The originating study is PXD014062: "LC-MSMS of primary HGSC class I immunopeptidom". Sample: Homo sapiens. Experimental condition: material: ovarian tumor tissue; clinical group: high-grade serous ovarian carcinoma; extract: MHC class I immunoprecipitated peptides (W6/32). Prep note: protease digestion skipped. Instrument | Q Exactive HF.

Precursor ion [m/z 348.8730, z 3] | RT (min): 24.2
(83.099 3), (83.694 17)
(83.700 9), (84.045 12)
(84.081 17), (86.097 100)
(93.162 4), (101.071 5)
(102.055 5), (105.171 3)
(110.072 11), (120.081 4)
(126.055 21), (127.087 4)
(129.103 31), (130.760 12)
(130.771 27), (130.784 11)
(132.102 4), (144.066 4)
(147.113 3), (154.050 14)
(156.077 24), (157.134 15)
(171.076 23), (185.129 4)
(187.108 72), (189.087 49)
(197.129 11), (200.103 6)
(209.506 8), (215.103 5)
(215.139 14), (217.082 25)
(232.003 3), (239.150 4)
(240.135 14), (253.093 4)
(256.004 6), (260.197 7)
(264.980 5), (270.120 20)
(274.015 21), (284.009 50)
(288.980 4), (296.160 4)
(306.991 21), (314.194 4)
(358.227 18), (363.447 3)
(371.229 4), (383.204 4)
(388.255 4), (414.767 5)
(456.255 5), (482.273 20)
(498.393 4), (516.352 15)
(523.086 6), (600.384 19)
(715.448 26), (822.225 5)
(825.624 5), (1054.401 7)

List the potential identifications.
- SEIAQKQKL | 99%

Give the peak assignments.
84.045 -> immonium E-H2O, 84.081 -> immonium K-NH3, 86.097 -> immonium L/I, 101.071 -> immonium Q, 102.055 -> immonium E, 132.102 -> y1, 189.087 -> a2, 217.082 -> b2, 260.197 -> y2, 314.194 -> y5-NH3²⁺, 358.227 -> y6²⁺, 371.229 -> y3-NH3, 388.255 -> y3, 414.767 -> y7²⁺, 456.255 -> internal-AQKQ, 516.352 -> y4, 715.448 -> y6

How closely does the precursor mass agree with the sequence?
m/z (calc) = 348.8731; error = -0.3 ppm.

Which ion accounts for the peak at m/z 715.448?
The peak at m/z 715.448 is assigned to y6, which represents the last 6 residues (AQKQKL), charge 1+.

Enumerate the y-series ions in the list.
y1, y2, y3, y4, y6 and y7.